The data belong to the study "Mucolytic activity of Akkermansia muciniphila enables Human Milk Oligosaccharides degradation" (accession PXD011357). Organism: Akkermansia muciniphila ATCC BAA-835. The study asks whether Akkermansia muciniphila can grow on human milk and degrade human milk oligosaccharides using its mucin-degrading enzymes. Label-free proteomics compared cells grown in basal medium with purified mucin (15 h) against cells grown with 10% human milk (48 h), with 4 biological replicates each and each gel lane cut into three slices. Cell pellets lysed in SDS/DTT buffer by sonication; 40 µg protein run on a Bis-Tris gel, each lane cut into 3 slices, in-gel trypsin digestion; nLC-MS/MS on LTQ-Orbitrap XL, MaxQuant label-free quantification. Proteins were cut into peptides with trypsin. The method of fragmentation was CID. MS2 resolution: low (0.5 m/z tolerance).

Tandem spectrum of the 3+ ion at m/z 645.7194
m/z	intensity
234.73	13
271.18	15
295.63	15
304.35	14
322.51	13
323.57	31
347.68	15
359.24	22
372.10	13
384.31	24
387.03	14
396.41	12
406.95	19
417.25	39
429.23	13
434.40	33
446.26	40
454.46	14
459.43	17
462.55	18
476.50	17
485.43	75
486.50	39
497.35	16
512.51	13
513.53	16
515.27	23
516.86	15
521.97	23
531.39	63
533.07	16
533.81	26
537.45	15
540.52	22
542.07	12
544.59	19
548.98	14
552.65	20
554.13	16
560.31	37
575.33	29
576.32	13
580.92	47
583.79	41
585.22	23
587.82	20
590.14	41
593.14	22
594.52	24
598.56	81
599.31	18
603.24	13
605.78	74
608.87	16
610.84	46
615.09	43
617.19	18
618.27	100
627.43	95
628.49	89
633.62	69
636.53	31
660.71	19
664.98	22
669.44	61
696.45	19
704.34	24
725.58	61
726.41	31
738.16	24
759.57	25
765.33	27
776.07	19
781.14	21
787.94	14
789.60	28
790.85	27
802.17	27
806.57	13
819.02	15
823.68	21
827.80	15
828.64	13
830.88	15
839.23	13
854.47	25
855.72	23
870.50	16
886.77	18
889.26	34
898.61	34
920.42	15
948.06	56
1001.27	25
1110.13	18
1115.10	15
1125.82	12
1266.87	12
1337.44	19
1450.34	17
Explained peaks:
y4: 485.43
b11(2+): 552.65
y5: 598.56
y6: 669.44
y16(2+): 854.47
b12: 1266.87
Proposed peptide: LNLPIGPLAVDYAIPIQK
Reliability: highly likely
Also possible: none
Modifications: none; Elemental formula: C92H151N21O24; Calculated monoisotopic mass: 1934.1241 Da; Intensity explained: 10%; Protein: Outer membrane protein assembly factor BamA (Amuc_1053, B2UQZ4); Organism: Akkermansia muciniphila